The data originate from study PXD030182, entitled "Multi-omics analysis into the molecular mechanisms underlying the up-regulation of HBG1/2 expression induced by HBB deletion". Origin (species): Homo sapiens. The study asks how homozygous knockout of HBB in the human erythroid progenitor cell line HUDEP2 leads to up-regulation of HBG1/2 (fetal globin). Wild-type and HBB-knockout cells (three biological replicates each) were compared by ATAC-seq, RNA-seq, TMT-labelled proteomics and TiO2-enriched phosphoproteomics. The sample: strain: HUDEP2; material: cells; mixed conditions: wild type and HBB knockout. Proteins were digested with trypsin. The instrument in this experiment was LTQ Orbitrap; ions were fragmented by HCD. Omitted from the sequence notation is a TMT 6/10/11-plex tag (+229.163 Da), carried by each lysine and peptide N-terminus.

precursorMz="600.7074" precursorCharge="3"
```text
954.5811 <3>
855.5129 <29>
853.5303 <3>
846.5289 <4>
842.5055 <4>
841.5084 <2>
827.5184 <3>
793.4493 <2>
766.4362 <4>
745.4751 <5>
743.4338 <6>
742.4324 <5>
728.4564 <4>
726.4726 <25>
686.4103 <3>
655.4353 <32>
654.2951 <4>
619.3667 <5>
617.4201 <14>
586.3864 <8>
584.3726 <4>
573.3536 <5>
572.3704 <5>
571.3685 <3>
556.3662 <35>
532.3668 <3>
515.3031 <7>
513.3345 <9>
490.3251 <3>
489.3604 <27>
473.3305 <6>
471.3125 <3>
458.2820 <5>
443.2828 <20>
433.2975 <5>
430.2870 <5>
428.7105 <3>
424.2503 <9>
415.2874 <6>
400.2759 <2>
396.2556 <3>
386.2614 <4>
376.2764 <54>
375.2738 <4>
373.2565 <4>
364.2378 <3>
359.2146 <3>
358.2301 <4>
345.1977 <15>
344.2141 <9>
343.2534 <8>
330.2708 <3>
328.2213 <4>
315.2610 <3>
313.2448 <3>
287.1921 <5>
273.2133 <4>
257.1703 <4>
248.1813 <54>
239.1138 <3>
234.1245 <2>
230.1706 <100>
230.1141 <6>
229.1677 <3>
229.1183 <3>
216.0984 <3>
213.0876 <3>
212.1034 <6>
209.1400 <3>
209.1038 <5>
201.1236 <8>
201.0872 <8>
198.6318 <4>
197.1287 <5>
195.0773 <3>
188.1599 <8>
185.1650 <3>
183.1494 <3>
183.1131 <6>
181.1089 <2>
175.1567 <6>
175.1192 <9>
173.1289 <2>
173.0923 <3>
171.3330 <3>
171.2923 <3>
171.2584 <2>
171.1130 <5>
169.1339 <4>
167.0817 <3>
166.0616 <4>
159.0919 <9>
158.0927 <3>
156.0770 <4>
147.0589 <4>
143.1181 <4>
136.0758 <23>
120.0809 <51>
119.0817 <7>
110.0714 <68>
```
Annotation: 376.2764 is y1, 489.3604 is y2, 617.4201 is y3, 745.4751 is y4, 846.5289 is y5, 344.2141 is b1, 443.2828 is b2, 556.3662 is b3, 655.4353 is b4, 726.4726 is b5, 855.5129 is b6, 954.5811 is b7, 728.4564 is y4-NH3, 415.2874 is a2, 827.5184 is a6, 230.1706 is whole tag
Candidate: NVLVAEVTQQLK
Assignment confidence: 99%
Modified residues: only the fixed ones | Precursor error: +4.5 ppm | Intensity explained: 40% | Backbone bonds with an ion: 11 of 11 | Taxon: Homo sapiens | Neutral mass: 1799.100 Da